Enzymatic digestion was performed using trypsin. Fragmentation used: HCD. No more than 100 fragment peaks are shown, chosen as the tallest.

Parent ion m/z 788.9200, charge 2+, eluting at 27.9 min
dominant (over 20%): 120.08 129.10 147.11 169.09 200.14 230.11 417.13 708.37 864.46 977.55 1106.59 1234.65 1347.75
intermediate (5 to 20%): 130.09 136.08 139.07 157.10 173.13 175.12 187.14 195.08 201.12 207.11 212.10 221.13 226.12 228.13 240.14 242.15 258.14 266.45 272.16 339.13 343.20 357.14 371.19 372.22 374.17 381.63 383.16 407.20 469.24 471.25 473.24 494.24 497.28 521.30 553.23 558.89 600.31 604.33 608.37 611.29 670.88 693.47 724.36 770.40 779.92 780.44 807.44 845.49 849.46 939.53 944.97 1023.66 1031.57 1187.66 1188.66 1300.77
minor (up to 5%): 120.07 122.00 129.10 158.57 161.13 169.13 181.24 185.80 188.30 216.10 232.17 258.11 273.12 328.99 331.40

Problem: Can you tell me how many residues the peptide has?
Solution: Its length is 14 residues.

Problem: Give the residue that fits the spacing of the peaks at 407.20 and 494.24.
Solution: Between the peaks lies a gap of 87.04, matching serine (S), for which the residue mass is 87.03.

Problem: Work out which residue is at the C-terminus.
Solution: Arginine (R).

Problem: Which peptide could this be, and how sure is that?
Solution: TQLQQ(deam)LGVTLSMTR
Match probability: 0.99

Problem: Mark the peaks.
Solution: [(175.12, "y(1)+"), (407.20, "y(3)+"), (494.24, "y(4)+"), (708.37, "y(6)+"), (807.44, "y(7)+"), (864.46, "y(8)+"), (977.55, "y(9)+"), (1106.59, "y(10)+"), (1234.65, "y(11)+"), (1347.75, "y(12)+"), (230.11, "b(2)+"), (343.20, "b(3)+"), (471.25, "b(4)+"), (600.31, "b(5)+"), (770.40, "b(7)+"), (212.10, "b(2)-H2O+"), (779.92, "precursor-H2O++"), (129.10, "internal-GV-CO"), (157.10, "internal-GV"), (173.13, "internal-VT-CO"), (201.12, "internal-VT"), (240.14, "internal-GVT-H2O"), (242.15, "internal-QL"), (258.11, "internal-QQ(deam)"), (258.14, "internal-GVT"), (371.19, "internal-LQQ(deam)")]

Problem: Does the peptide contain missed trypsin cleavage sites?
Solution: Zero missed sites.

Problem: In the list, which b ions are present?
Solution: b2, b3, b4, b5 and b7.